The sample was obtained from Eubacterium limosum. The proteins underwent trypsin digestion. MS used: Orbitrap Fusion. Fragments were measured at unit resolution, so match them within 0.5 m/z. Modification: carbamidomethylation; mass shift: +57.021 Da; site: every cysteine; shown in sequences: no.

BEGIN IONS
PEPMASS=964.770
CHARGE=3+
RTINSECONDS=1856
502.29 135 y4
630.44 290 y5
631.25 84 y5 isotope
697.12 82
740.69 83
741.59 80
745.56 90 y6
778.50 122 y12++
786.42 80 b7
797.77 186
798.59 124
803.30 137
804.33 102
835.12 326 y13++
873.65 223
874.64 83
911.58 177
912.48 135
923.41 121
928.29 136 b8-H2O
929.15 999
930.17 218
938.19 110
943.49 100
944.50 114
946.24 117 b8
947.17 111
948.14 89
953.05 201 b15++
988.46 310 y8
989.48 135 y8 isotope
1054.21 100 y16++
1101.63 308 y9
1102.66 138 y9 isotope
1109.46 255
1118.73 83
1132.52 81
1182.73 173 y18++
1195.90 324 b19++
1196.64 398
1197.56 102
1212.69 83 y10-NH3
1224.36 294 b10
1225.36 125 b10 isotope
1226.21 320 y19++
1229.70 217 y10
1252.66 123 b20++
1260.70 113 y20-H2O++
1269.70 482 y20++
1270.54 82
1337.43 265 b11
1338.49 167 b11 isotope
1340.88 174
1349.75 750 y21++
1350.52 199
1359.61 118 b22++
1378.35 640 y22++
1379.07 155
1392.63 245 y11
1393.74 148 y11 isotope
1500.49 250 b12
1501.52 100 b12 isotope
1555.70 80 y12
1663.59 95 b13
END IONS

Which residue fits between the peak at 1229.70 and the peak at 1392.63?
gap=162.93; residue=tyrosine (Y); residue mass=163.06

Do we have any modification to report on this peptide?
Modifications to report: none.

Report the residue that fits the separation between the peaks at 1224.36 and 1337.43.
The distance between the peaks is 113.07, which fits the residue mass of leucine or isoleucine (L/I), 113.08.

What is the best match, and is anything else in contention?
#1 HGCSSEQCYDLYYQLDQDKLTIR (very high)